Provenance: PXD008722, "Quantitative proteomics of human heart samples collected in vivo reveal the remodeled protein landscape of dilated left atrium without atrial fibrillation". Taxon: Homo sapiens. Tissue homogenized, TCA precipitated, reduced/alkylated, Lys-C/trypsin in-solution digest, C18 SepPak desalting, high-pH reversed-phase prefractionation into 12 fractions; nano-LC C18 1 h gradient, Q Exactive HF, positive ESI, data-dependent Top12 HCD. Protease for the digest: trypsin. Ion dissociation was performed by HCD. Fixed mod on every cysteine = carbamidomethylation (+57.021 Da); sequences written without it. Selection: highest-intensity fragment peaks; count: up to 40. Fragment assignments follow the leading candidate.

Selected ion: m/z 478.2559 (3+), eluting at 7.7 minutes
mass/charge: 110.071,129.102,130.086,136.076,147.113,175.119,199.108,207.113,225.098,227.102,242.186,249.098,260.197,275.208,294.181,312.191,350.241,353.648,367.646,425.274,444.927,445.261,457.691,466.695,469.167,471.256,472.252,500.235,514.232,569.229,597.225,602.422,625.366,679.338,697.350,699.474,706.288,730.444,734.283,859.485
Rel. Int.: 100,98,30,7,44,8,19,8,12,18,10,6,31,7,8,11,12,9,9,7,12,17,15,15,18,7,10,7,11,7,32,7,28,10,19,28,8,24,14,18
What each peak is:
- y_1, 147.11
- y_2, 275.21
- y_5, 602.42
- y_6, 699.47
- y_6²⁺, 350.24
- b_2, 225.10
- b_4, 469.17
- b_5, 597.23
- b_6, 734.28
- b_6²⁺, 367.65
- b_8²⁺, 466.70
- y_1-H2O, 129.10
- y_1-NH3, 130.09
- b_8-H2O²⁺, 457.69
- b_9-H2O²⁺, 514.23
- a_5, 569.23
- a_6, 706.29
- prec-H2O³⁺, 472.25
- int(PT), 199.11
- int(LK), 242.19
- int(PTI-H2O), 294.18
- int(PTI), 312.19
- int(PTIL), 425.27
- imm H, 110.07
Interpretation: HSEDQHPTILKK
Chance of being right: 0.99
PTMs: none
Molecular formula: C62H101N19O20
Calculated monoisotopic mass: 1431.7470 Da
Matched intensity: 70%
Backbone bonds with an ion: 8 of 11
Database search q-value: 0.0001
Precursor neutral mass: 1431.746 Da
Stretches of unproven order: H1-S2, E3-D4